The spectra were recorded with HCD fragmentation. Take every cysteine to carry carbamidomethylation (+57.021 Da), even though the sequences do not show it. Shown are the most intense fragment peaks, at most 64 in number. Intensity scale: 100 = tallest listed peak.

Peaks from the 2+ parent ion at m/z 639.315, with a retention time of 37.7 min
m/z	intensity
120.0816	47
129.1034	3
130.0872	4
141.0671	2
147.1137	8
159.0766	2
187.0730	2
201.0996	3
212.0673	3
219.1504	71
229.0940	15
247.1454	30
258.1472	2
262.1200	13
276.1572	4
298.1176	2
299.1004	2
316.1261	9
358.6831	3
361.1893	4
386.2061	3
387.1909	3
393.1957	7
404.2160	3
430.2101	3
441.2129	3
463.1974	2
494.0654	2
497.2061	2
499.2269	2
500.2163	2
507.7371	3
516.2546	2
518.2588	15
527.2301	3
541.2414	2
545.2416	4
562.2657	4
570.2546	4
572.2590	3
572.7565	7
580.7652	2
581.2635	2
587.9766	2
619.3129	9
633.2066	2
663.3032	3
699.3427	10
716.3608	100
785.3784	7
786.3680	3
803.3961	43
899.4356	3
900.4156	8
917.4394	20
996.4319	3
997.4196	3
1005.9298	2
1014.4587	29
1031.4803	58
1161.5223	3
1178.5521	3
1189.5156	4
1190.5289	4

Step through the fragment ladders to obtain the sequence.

The precursor is at m/z 639.315, its charge is 2+, and its neutral mass is 1276.615 Da.

Series: y; read from: C-terminus; start: water plus a proton (19.018):
y1 147.1137: +128.0959 = K
y2 276.1572: +129.0435 = E
y3 404.2160: +128.0588 = Q
y4 518.2588: +114.0428 = N
y5 619.3129: +101.0541 = T
y6 716.3608: +97.0479 = P
y7 803.3961: +87.0353 = S
y8 917.4394: +114.0433 = N
y9 1031.4803: +114.0409 = N
y10 1178.5521: +147.0718 = F
Remaining mass between the last y ion and MH+: 99.07 = V

From the N-terminus, the b series, with one proton (1.007) as its origin:
b2 247.1454: +246.1381 = possibly F + V
b3 361.1893: +114.0439 = N
b5 562.2657: +201.0764 = possibly N + S

Peptide match VFNNSPTNQEK; calc. mass 1276.605 Da.

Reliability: near certain, 99%
Interpreted peaks: 120.08: imm F; 129.10: y1-H2O; 130.09: y1-NH3; 147.11: y1; 201.10: int NN-CO; 219.15: a2; 229.09: int NN; 247.15: b2; 258.15: y2-H2O; 262.12: int FN; 276.16: y2; 298.12: int NNS-H2O; 316.13: int NNS; 358.68: y6²⁺; 361.19: b3; 386.21: y3-H2O; 387.19: y3-NH3; 393.20: y7-H2O²⁺; 404.22: y3; 441.21: int PTNQ; 463.20: int FNNS; 518.26: y4; 545.24: b5-NH3; 562.27: b5; 570.25: int PTNQE; 581.26: y10-NH3²⁺; 619.31: y5; 716.36: y6; 785.38: y7-H2O; 786.37: y7-NH3; 803.40: y7; 899.44: y8-H2O; 900.42: y8-NH3; 917.44: y8; 1014.46: y9-NH3; 1031.48: y9; 1161.52: y10-NH3; 1178.55: y10